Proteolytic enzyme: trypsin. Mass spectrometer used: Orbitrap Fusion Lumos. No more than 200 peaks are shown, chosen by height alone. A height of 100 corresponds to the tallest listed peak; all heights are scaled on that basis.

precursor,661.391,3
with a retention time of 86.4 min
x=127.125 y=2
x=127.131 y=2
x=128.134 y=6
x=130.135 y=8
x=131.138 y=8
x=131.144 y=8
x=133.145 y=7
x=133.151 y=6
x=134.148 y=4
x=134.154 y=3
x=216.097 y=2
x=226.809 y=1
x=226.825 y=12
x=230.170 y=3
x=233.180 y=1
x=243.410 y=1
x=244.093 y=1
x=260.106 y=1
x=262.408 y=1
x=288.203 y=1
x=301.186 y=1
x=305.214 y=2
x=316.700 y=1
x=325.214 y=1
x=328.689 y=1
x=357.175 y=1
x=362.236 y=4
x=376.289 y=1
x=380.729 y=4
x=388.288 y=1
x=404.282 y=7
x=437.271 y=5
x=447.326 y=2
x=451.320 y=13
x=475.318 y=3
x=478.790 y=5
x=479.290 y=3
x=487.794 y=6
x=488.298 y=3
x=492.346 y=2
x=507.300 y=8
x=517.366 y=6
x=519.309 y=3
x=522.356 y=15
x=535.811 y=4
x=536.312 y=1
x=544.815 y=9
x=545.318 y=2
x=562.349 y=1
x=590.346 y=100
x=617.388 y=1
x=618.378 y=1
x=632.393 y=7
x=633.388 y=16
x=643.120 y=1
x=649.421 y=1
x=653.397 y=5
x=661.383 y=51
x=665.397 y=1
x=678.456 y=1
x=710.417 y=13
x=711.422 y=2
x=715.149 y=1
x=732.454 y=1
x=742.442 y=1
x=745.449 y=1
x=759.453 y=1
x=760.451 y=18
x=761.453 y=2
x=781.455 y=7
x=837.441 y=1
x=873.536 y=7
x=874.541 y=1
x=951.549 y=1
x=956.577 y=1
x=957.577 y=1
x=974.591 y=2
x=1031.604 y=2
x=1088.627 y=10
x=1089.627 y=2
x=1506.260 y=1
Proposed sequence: (tmtpro)-VIN(deam)QLTGGLAGMAK(tmtpro)
Assignment confidence: 0.98
Modified residues: a TMTpro tag on the N-terminus, deamidation on N3 and a TMTpro tag on K14; Elemental formula: C75[13C]14H154N18[15N]4O25S; Bonds covered: 13 of 13; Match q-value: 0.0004
Ions assigned: 451.32 (y1); 522.36 (y2); 653.40 (y3); 710.42 (y4); 781.46 (y5); 404.28 (b1); 517.37 (b2); 632.39 (b3); 760.45 (b4); 873.54 (b5); 974.59 (b6); 1031.60 (b7); 1088.63 (b8); 742.44 (b4-H2O); 956.58 (b6-H2O); 376.29 (a1); 732.45 (a4); 216.10 (internal-TGG); 260.11 (internal-AGM); 357.18 (internal-IN(deam)Q); 305.21 (whole tag); 127.13 (reporter ion); 127.13 (reporter ion); 128.13 (reporter ion); 130.14 (reporter ion); 131.14 (reporter ion); 131.14 (reporter ion); 133.15 (reporter ion); 133.15 (reporter ion); 134.15 (reporter ion); 134.15 (reporter ion); 711.42 (y4 isotope); 761.45 (b4 isotope); 874.54 (b5 isotope); 1089.63 (b8 isotope)